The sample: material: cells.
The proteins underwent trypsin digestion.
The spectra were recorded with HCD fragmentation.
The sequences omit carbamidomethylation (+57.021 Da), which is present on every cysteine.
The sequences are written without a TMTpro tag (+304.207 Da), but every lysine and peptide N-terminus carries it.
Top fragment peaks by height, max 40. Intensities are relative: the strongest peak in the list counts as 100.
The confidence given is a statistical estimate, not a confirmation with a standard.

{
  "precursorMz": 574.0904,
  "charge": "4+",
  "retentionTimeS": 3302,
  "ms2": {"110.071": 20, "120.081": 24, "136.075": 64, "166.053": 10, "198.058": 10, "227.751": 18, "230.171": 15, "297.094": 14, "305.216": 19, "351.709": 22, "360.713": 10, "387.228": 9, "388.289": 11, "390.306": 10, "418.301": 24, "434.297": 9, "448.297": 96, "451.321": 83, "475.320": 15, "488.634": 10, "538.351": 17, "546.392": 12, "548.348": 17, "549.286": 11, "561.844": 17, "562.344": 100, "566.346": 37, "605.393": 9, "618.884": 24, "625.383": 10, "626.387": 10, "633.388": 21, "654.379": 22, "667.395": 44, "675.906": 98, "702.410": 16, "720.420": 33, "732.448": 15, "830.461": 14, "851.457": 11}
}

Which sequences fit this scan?
TGKPMINLYTDK
Certainty: 99%

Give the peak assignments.
136.075 [imm Y], 305.216 [tag ion], 434.297 [y1-NH3], 448.297 [b3²⁺], 451.321 [y1], 562.344 [b5²⁺], 566.346 [y2], 618.884 [b6²⁺], 667.395 [y3], 675.906 [b7²⁺], 732.448 [b8²⁺], 830.461 [y4]

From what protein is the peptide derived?
TATA-binding protein-associated factor 2N (TAF15, Q92804), residues 266 to 277.

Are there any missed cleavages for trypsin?
It has none.

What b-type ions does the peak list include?
b3, b5, b6, b7 and b8.